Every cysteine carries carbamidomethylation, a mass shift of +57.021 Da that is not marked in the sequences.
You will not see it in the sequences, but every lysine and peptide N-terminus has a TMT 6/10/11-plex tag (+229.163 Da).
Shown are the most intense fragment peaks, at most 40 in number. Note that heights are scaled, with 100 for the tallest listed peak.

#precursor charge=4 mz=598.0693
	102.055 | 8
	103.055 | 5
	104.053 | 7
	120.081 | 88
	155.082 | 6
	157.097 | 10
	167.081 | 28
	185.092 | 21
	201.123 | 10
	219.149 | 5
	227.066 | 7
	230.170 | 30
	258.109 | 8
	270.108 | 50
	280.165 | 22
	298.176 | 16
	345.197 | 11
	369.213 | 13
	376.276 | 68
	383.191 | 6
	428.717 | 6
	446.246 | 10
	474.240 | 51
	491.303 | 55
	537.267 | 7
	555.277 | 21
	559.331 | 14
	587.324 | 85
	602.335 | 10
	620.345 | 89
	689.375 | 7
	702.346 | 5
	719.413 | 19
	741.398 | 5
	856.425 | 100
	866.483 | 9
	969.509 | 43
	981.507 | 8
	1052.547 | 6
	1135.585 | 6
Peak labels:
ion	m/z
y1	376.276
y2	491.303
y3	620.345
y4	719.413
y5	866.483
y6	981.507
y7	1052.547
b1	345.197
b2	474.240
b3	587.324
b5	741.398
b6	856.425
b7	969.509
y3-H2O	602.335
b9-H2O	1135.585
a2	446.246
a3	559.331
internal PG	155.082
internal PS-CO	157.097
internal PS-H2O	167.081
internal PS	185.092
internal SL	201.123
internal AAD	258.109
internal PGD	270.108
internal LPS-H2O	280.165
internal LPS	298.176
internal PSLA	369.213
internal LPGD	383.191
internal PSLAAD	555.277
immonium E	102.055
immonium F	120.081
tag ion	230.170
Leading candidate: DELPGDLPSLAADFVEDK [99%]
Molecular formula: C101[13C]8H171N21[15N]2O36
Monoisotopic mass: 2388.2466 Da
Order not shown by the fragments: P4-G5, P8-A11

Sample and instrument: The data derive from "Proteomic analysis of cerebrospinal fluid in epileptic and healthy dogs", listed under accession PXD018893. Derived from Canis lupus familiaris. The sample: material: cerebrospinal fluid. Proteins were proteolysed with trypsin. Instrument | Q Exactive Plus.